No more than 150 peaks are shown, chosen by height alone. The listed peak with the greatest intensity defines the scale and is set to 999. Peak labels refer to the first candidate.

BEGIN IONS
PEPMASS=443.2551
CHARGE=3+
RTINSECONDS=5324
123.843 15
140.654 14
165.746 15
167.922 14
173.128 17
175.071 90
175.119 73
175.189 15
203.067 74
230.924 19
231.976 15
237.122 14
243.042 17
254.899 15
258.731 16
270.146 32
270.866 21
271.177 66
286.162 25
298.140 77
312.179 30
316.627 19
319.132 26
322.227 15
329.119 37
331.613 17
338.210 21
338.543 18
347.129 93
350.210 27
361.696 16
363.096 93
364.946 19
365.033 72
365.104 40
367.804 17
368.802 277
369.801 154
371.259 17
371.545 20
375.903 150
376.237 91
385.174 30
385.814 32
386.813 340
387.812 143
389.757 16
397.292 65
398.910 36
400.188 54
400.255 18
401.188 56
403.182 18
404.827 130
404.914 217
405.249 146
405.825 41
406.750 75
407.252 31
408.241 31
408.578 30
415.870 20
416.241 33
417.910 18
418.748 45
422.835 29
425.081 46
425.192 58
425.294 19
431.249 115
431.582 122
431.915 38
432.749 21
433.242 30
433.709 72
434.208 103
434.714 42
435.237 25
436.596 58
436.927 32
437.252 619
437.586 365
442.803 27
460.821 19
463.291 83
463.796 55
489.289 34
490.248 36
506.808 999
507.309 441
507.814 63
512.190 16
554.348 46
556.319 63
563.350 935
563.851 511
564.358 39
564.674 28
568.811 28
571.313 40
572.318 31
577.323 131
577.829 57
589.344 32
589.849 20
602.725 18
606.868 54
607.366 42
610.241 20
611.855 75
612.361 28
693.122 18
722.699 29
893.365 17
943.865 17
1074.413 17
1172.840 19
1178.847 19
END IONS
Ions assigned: y1 +R (175.119), y2 +H (312.179), y4 +KM (571.313), y4 2+ (286.162), y5 2+ +K (350.210), y6 2+ +L (406.750), y7 2+ +L (463.291), y8 2+ +S (506.808), y8 3+ (338.210), y9 2+ +L (563.350), y9 3+ (375.903), y10 2+ +S (606.868), y10 3+ (404.914), b2 +DS (203.067), b4 +LS (403.182), b10 2+ (577.323), y9-H2O 2+ (554.348), b3-H2O (298.140), b4-H2O (385.174), b10-NH3 2+ (568.811), a2 (175.071), p-H2O 3+ (437.252), y8 3+ M+1 (338.543), y9 3+ M+1 (376.237), y10 3+ M+1 (405.249), y6 2+ M+1 (407.252), p-H2O 3+ M+1 (437.586), y7 2+ M+1 (463.796), y8 2+ M+1 (507.309), y8 2+ M+2 (507.814), y9 2+ M+1 (563.851), y9 2+ M+2 (564.358), y4 M+1 (572.318), b10 2+ M+1 (577.829), y10 2+ M+1 (607.366)
ID: DSLSLLKKMHR - almost certain
Modifications: none | Matched intensity: 61% | Cleavages seen: 9 of 10 | Protein: Vacuolar protein sorting-associated protein 41 homolog (VPS41, P49754) | Species: Homo sapiens | Precursor neutral mass: 1326.743 Da | Residues whose order the peaks leave open: K8-M9

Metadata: The biological material was derived from Homo sapiens. Peptides analyzed as is, no protease digest. Fragmentation type: CID.